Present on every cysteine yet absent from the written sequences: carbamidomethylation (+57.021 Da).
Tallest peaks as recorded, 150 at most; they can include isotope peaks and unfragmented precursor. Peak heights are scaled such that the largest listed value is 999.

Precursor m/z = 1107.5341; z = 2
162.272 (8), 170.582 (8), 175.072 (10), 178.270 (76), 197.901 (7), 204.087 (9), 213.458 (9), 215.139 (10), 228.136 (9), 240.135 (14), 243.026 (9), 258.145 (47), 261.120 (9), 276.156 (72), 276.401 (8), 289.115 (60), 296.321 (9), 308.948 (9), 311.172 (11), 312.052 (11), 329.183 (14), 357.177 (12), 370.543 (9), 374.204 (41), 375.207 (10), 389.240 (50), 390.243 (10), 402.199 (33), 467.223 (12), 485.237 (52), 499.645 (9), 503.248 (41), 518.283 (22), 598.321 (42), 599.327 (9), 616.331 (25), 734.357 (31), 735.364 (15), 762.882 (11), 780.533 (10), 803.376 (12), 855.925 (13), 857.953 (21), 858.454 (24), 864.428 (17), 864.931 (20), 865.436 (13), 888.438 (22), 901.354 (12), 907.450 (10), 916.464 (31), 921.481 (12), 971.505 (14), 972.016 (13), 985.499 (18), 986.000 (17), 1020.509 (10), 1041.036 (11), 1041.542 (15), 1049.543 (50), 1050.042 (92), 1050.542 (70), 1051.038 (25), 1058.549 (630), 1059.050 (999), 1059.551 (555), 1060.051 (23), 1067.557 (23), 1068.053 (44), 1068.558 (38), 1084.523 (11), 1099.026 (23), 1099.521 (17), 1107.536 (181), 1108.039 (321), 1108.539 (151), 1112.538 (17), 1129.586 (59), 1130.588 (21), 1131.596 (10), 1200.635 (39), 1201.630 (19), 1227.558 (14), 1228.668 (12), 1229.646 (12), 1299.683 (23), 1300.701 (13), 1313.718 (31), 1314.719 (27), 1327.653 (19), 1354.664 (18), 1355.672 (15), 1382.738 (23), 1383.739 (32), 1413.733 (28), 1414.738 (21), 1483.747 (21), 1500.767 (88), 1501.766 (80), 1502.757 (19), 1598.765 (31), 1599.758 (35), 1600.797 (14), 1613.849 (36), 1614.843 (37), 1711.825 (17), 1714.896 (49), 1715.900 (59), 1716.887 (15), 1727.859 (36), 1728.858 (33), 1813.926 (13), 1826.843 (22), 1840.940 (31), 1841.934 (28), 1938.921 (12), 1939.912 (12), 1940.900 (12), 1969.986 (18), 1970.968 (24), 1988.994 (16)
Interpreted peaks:
precursor-98(2+) M+1: 1059.050
precursor-98(2+): 1058.549
precursor-98(2+) M+2: 1059.551
precursor(2+) M+1: 1108.039
precursor(2+): 1107.536
precursor(2+) M+2: 1108.539
y14-98: 1500.767
y14-98 M+1: 1501.766
y2: 276.156
b3: 289.115
y16-98 M+1: 1715.900
y10-98: 1129.586
b5-18: 485.237
y3: 389.240
y16-98: 1714.896
y2-18: 258.145
b6-18: 598.321
b5: 503.248
a4: 374.204
b12: 1200.635
y15-98 M+1: 1614.843
b17-98: 1727.859
y15-98: 1613.849
b17-98 M+1: 1728.858
b4: 402.199
b14-98 M+1: 1383.739
y6: 734.357
b18-98: 1840.940
y8-98: 916.464
b13: 1313.718
b18-98 M+1: 1841.934
y13-98: 1413.733
b13 M+1: 1314.719
b6: 616.331
y16-98(2+) M+1: 858.454
b19-98 M+1: 1970.968
precursor-98(2+) M+3: 1060.051
b14-98: 1382.738
y12-98: 1299.683
precursor-17(2+): 1099.026
b9: 888.438
y4: 518.283
y10-98 M+1: 1130.588
y13-98 M+1: 1414.738
y16-98(2+): 857.953
b17-98(2+) M+1: 864.931
b12 M+1: 1201.630
y14-98 M+2: 1502.757
b19-98: 1969.986
b19-98(2+): 985.499
y15: 1711.825
precursor-17(2+) M+1: 1099.521
b19-98(2+) M+1: 986.000
b17-98(2+): 864.428
y16-98 M+2: 1716.887
y6 M+1: 735.364
internal NIT: 329.183
y10: 1227.558
y12-98 M+1: 1300.701
b17-98(2+) M+2: 865.436
y7: 901.354
b18: 1938.921
b18 M+2: 1940.900
y7-98: 803.376
b18 M+1: 1939.912
internal NIT-18: 311.172
y10-98 M+2: 1131.596
y3 M+1: 390.243
y18(2+): 1020.509
a4 M+1: 375.207
b2: 175.072
internal IT: 215.139
internal NI: 228.136
b6-18 M+1: 599.327
a3: 261.120
Rank 1: SSNITISNAVGRLS[Phospho]SEEIEK 0.95 or SSNITISNAVGRLSS[Phospho]EEIEK 0.05
The site of the modification is ambiguous.
Modified residues: phosphorylation on S14 | Molecular formula: C88H153N26O38P | Theoretical neutral mass: 2213.0577 Da | Neutral mass: 2213.054 Da

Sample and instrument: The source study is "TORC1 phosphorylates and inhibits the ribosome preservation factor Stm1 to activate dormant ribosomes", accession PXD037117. Organisms in this study: Saccharomyces cerevisiae and Homo sapiens. Recorded for this sample: extract: phosphopeptides (Fe(III)-IMAC enrichment). Tandem mass spectra were obtained on Orbitrap Fusion Lumos.